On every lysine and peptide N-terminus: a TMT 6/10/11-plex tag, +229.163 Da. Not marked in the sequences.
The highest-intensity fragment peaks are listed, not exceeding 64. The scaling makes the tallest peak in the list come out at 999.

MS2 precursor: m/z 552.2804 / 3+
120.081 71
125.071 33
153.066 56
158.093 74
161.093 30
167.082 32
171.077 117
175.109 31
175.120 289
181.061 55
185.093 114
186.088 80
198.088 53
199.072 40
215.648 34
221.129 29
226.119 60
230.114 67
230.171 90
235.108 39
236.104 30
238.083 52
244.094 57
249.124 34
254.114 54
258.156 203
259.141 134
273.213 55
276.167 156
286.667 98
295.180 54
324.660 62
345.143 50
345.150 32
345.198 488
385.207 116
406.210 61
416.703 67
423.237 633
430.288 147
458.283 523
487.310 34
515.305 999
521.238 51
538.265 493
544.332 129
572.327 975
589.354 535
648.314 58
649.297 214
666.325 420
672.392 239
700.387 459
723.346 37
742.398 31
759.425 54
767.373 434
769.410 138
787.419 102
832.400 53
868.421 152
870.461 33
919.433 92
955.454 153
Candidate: DLGGQSTTQDFTR - firm
Modified residues: only the fixed ones
Molecular formula: C66[13C]4H112N19[15N]O26
Calculated monoisotopic mass: 1653.8161 Da
Observed mass: 1653.819 Da
Peak identities: y1 at 175.120 | y2 at 276.167 | y3 at 423.237 | y4 at 538.265 | y5 at 666.325 | y6 at 767.373 | y7 at 868.421 | y8 at 955.454 | b1 at 345.198 | b2 at 458.283 | b3 at 515.305 | b4 at 572.327 | b5 at 700.387 | b6 at 787.419 | y1-NH3 at 158.093 | y2-H2O at 258.156 | y2-NH3 at 259.141 | y3-NH3 at 406.210 | y4-NH3 at 521.238 | y5-H2O at 648.314 | y5-NH3 at 649.297 | y5-H2O++ at 324.660 | b6-H2O at 769.410 | b7-H2O at 870.461 | a2 at 430.288 | a3 at 487.310 | a4 at 544.332 | a5 at 672.392 | a6 at 759.425 | internal GQ at 186.088 | internal FT-CO at 221.129 | internal TQ at 230.114 | internal QD at 244.094 | internal FT at 249.124 | internal TQD at 345.143 | F immonium at 120.081 | cleaved tag at 230.171

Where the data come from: Biological source: Drosophila melanogaster. Digest: trypsin. Setup: Orbitrap Fusion, HCD.